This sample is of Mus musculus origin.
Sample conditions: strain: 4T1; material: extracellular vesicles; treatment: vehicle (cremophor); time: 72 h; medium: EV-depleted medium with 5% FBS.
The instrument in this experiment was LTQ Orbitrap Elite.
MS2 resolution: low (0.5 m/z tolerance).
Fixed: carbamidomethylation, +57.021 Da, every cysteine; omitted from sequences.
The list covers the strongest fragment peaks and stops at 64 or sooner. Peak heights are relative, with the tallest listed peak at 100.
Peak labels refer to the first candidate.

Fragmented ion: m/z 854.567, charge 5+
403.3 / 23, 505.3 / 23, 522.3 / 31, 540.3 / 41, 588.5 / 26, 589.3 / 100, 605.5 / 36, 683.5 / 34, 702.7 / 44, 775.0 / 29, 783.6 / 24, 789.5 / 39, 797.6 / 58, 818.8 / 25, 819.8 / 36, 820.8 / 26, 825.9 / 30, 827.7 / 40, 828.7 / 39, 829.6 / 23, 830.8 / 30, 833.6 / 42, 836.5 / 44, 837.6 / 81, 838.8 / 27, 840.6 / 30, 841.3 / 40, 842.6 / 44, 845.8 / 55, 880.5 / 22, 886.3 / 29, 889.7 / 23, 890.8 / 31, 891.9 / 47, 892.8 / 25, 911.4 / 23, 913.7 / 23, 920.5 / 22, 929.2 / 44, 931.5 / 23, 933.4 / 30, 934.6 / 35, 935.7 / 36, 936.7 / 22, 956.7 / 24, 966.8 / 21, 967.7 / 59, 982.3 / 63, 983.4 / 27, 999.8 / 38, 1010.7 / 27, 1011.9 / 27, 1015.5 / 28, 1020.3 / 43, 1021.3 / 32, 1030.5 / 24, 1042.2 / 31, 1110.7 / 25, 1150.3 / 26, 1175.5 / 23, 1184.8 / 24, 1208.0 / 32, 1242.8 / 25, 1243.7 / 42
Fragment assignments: no assignments
Shortlist: not identified